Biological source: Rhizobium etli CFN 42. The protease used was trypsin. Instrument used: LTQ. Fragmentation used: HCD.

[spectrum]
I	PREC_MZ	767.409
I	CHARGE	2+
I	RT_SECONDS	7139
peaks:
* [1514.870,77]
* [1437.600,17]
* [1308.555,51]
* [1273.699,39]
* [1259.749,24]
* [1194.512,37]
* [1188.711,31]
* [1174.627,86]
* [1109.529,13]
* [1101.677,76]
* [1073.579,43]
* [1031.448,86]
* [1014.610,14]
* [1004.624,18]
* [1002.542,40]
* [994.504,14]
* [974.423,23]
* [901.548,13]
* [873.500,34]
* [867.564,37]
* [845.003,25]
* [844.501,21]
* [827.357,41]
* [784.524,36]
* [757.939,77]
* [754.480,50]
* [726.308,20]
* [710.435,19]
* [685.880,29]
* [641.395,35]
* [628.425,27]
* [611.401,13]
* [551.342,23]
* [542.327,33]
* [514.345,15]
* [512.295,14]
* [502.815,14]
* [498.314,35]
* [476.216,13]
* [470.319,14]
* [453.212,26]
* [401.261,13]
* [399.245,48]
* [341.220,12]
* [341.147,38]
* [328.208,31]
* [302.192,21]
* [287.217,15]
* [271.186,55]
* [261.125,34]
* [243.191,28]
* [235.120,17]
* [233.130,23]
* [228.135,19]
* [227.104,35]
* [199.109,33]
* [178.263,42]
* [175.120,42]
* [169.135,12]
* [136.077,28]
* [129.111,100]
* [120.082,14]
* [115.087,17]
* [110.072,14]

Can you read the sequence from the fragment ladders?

The neutral mass of the precursor (m/z 767.409, 2+) is 1532.803 Da.

y ladder, read from the C-terminal end, beginning with water plus a proton (19.018):
y1 175.120: +156.102 = R
y(n) 512.295: +337.175 = a stretch that the mass alone does not identify
y(n) 710.435: +198.140 = a mass that would fit V + V
y(n) 873.500: +163.065 = Y
y(n) 1002.542: +129.042 = E
y(n) 1073.579: +71.037 = A
y(n) 1174.627: +101.048 = T
y(n) 1273.699: +99.072 = V
Delta mass, final y ion to intact peptide (MH+): 260.11 = a gap that may be L/I + M(+15.99), or P + Y (this step gives no order)

These singly charged ions give only part of the sequence: [260.11 Da]VTAEY[198.140 Da][337.175 Da]R.

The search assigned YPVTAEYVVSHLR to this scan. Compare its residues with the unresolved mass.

260.11: YP, 260.116 by calculation
198.140: VV, 198.137 by calculation
337.175: SHL, 337.175 by calculation
Whole peptide: calculated 1532.799 Da, measured 1532.803.

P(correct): 0.99
Annotated peaks: 1174.627 [y10]; 1073.579 [y9]; 175.120 [y1]; 1002.542 [y8]; 1273.699 [y11]; 261.125 [b2]; 873.500 [y7]; 685.880 [y12²⁺]; 136.077 [immonium Y]; 233.130 [a2]; 710.435 [y6]; 512.295 [y4]; 110.072 [immonium H]